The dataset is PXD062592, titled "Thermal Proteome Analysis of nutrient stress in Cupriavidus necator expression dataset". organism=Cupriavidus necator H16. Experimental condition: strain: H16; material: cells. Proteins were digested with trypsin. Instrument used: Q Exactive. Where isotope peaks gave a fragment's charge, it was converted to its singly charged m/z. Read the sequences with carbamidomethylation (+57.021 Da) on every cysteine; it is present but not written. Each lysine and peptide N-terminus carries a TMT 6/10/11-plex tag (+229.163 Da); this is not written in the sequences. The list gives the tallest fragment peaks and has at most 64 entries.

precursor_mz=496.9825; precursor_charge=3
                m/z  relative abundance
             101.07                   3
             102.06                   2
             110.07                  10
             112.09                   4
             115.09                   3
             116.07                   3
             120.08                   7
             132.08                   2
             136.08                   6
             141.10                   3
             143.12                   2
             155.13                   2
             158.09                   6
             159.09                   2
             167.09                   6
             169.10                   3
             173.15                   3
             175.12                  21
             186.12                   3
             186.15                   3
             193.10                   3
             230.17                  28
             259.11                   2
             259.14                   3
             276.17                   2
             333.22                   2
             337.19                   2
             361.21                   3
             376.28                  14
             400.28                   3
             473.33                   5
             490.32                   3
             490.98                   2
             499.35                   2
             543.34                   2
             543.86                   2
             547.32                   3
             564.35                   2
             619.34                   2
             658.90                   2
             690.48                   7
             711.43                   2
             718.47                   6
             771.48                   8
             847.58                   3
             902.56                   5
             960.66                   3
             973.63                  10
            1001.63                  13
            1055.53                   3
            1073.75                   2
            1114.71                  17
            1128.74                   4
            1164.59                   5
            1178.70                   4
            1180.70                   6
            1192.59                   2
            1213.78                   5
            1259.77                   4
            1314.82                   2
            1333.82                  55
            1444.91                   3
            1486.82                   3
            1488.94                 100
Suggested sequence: MKPSVLVTR
Conf.: 0.99
Modifications: only the fixed ones; Cleavages seen: 7 of 8; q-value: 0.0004; Protein: D-glycerate dehydrogenase (H16_A2586, Q0K8K2); Residues: 1-9; Observed mass: 1487.926 Da; Order not fixed by the main ion series: P3-S4
Fragment ions:
112.09,imm. R-NH3
158.09,y1-NH3
175.12,y1
230.17,intact tag
259.14,y2-NH3
276.17,y2
333.22,a1
361.21,b1
490.98,p-H2O+++
690.48,a2
718.47,b2
771.48,y7
902.56,b4
973.63,a5
1001.63,b5
1114.71,b6
1128.74,y8
1213.78,b7
1314.82,b8
1488.94,p